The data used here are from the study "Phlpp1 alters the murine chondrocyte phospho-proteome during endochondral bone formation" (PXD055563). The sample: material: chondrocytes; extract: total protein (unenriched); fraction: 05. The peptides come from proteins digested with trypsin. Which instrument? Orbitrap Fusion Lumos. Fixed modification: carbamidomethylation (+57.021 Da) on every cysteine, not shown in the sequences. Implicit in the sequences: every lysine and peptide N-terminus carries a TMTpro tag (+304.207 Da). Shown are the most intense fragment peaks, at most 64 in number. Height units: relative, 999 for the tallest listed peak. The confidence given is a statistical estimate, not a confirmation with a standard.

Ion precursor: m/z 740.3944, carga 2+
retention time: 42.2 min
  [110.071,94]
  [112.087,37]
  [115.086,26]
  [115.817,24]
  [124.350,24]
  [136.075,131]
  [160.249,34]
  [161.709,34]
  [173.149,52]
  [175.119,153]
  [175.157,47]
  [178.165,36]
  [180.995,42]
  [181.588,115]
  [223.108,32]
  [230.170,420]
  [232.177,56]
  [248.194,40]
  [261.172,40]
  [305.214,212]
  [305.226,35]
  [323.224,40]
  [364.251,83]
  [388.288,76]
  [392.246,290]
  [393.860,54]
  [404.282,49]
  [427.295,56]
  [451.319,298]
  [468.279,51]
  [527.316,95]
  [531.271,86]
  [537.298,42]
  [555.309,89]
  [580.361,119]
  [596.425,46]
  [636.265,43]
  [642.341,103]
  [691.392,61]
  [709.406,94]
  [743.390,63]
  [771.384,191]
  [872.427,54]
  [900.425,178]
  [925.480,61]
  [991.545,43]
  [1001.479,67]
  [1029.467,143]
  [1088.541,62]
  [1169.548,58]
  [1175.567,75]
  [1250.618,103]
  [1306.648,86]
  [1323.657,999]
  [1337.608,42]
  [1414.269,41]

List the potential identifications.
SYSEEEK
Reliability: 0.99

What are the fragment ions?
136.075: immonium Y, 305.214: whole tag, 364.251: a1, 392.246: b1, 451.319: y1, 527.316: a2, 537.298: b2-H2O, 555.309: b2, 580.361: y2, 642.341: b3, 691.392: y3-H2O, 709.406: y3, 743.390: a4, 771.384: b4, 872.427: a5, 900.425: b5, 925.480: y5, 1001.479: a6, 1029.467: b6, 1088.541: y6